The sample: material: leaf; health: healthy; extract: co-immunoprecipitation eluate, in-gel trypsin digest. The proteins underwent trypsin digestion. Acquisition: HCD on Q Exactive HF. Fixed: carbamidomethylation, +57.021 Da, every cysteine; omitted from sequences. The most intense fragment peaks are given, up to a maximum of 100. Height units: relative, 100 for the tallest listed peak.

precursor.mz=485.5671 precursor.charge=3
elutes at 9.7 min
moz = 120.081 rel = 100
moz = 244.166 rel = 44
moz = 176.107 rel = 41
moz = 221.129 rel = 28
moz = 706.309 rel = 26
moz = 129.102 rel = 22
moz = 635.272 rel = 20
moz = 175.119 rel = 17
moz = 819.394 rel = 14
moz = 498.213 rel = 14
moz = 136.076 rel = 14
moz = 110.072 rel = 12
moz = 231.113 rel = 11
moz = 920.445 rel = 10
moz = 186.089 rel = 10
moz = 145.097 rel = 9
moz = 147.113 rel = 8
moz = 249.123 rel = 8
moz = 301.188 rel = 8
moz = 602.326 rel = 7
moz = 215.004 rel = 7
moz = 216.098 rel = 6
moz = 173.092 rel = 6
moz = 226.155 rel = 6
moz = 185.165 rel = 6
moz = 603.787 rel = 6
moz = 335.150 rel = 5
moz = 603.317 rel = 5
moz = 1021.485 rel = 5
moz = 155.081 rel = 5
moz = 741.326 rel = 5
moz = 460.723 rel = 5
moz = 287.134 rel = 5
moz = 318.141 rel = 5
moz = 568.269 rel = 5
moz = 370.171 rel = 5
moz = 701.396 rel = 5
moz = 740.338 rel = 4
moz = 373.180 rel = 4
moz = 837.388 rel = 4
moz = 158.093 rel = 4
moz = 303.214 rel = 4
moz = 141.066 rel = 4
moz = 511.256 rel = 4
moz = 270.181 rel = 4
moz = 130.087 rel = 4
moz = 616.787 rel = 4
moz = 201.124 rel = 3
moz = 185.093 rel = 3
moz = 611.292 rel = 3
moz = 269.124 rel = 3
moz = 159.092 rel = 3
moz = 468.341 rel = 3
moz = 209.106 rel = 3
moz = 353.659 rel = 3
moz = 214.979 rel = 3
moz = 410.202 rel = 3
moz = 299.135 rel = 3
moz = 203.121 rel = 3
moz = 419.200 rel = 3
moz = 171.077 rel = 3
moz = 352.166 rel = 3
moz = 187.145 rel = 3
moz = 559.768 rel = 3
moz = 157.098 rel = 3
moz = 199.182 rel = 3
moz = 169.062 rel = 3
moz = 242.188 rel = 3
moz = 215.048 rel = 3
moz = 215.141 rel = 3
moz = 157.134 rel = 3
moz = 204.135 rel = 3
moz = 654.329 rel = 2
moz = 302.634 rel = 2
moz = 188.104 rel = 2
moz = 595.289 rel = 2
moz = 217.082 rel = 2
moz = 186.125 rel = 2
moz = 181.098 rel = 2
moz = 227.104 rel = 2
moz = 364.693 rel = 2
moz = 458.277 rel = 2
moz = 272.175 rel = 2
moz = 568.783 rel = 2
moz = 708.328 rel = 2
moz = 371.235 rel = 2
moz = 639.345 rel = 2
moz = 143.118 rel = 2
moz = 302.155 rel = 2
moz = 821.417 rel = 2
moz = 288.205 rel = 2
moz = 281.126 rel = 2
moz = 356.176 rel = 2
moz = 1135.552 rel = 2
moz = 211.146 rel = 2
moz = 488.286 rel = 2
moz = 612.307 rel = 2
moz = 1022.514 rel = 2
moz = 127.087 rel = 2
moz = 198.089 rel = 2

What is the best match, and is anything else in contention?
1. FTANTTLAHYCR - 99%

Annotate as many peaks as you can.
- imm. H, 110.07
- imm. F, 120.08
- imm. Y, 136.08
- internal TA-28, 145.10
- internal TA-18, 155.08
- y1-17, 158.09
- internal TA, 173.09
- y1, 175.12
- internal AN, 186.09
- internal TL-28, 187.15
- internal NT-28, 188.10
- internal NT-18, 198.09
- internal AH, 209.11
- internal TL, 215.14
- internal NT, 216.10
- a2, 221.13
- b2-18, 231.11
- b2, 249.12
- internal TAN-18, 269.12
- internal TAN, 287.13
- y4^2, 318.14
- y2, 335.15
- y5^2, 353.66
- y6^2, 410.20
- y7^2, 460.72
- y3, 498.21
- y9^2, 568.27
- y10^2, 603.79
- y4, 635.27
- y5, 706.31
- y6, 819.39
- y7, 920.45
- y8, 1021.49

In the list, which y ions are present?
y1, y2, y3, y4, y5, y6, y7, y8, y9 and y10.

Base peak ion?
The ion observed at m/z 120.081 is imm. F. It represents the immonium ion of phenylalanine.

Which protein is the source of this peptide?
Ribulose bisphosphate carboxylase large chain (rbcL, B3TN59), residues 274 to 285; number of other genes with the same peptide: 4.

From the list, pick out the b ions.
b2.